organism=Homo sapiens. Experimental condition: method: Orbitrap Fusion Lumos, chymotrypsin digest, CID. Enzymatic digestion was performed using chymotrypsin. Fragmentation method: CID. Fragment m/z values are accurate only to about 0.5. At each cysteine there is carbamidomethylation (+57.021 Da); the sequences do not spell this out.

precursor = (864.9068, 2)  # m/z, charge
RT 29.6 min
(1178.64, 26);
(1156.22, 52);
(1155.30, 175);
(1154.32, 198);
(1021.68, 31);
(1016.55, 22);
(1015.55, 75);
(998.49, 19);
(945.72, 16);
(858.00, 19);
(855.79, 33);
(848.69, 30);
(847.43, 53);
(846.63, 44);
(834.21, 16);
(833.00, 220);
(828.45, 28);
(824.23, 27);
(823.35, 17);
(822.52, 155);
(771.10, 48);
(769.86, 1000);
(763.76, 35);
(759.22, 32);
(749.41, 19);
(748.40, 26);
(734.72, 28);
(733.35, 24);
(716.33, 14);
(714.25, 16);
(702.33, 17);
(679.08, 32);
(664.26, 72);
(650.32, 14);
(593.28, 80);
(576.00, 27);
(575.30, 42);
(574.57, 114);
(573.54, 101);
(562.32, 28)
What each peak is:
1015.55,y9
562.32,y4
1178.64,y10
748.40,y6
1016.55,y9 M+1
Proposed sequence: SGGTTM[+15.9949]YPGIADRMQK
ID confidence: 0.90
Chemical formula: C71H117N21O25S2
Monoisotopic mass: 1727.7971 Da
Error: +1.1 ppm
Share of listed intensity explained: 6%
Cleavages seen: 4 of 15
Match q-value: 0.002
Measured neutral mass: 1727.799 Da
Specificity: one end was not made by the enzyme